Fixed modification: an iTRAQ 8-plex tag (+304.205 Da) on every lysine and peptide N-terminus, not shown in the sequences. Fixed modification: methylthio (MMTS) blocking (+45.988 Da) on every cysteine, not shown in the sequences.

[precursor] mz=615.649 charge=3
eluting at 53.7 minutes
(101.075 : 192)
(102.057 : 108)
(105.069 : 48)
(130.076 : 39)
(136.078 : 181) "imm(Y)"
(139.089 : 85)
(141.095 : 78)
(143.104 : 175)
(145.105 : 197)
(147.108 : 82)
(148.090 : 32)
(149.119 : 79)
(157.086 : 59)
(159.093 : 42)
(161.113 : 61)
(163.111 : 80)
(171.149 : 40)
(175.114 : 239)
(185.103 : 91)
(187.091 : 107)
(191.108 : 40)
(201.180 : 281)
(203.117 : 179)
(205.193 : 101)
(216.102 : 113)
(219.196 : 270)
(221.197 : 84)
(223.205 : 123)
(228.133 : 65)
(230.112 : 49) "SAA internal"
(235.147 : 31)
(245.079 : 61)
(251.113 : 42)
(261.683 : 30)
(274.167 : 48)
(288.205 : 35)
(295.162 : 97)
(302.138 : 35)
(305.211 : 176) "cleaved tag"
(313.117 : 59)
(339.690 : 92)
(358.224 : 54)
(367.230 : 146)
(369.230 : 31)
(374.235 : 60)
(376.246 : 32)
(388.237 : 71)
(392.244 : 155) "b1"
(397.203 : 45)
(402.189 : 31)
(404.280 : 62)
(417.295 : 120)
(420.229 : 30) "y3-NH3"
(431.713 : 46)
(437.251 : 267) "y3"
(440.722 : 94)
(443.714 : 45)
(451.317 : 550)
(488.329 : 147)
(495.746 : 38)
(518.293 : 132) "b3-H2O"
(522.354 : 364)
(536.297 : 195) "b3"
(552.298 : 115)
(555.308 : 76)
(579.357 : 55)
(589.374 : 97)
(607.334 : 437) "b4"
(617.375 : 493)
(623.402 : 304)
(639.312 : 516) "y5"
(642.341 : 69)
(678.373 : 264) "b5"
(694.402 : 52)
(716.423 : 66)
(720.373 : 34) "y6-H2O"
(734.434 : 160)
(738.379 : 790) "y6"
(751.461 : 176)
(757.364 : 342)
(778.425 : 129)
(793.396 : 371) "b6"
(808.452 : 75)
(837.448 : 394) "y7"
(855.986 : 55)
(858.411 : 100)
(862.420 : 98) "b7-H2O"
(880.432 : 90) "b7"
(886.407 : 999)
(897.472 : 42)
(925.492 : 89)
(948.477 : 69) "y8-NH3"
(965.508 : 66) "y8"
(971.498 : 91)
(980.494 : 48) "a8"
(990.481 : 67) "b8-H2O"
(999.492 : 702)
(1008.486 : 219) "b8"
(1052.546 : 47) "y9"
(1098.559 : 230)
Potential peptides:
1. SGSAADSQVVSDYVR, probability 0.99
Elemental formula: C70[13C]7H125N22[15N]O29
Monoisotopic mass: 1843.9219 Da
Explained intensity: 32%
Precursor neutral mass: 1843.925 Da
Residues whose order the peaks leave open: G2-S3, S11-D12, Y13-R15

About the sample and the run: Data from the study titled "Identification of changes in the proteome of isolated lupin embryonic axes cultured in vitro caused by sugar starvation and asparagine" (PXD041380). The study's record names Lupinus albus and Lupinus mutabilis. Experimental condition: material: embryonic axes; time: 96 h in vitro culture; medium: Heller medium. The peptides come from proteins digested with trypsin. Instrument used: Q Exactive.